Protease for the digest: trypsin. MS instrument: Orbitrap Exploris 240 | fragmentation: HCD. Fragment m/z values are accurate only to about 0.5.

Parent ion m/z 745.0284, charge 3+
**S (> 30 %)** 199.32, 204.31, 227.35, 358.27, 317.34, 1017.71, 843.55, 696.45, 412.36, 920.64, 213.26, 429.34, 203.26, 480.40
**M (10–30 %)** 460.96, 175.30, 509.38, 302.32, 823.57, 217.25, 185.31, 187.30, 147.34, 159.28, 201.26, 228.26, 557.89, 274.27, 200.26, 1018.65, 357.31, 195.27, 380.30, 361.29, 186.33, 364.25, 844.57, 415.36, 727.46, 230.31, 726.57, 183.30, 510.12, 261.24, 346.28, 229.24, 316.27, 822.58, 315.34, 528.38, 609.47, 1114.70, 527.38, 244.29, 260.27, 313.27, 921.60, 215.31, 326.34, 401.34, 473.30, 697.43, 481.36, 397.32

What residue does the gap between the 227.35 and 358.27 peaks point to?
Subtraction gives 130.92, which matches the residue mass of methionine (M) (131.04).

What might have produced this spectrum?
LIMAVSGESGDTTQFSEYIGK (almost certain, 99%)

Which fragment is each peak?
199.32 a2 | 204.31 y2 | 227.35 b2 | 358.27 b3 | 317.34 y3 | 843.55 y7 | 696.45 y6 | 429.34 b4 | 480.40 y4 | 147.34 y1 | 159.28 y3^2 | 844.57 y7 13C | 528.38 b5 | 609.47 y5 | 401.34 a4 or b8^2 | 473.30 b10^2 | 697.43 y6 13C

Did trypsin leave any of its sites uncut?
Missed sites: 0.

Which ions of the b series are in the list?
b2, b3, b4, b5 and b10.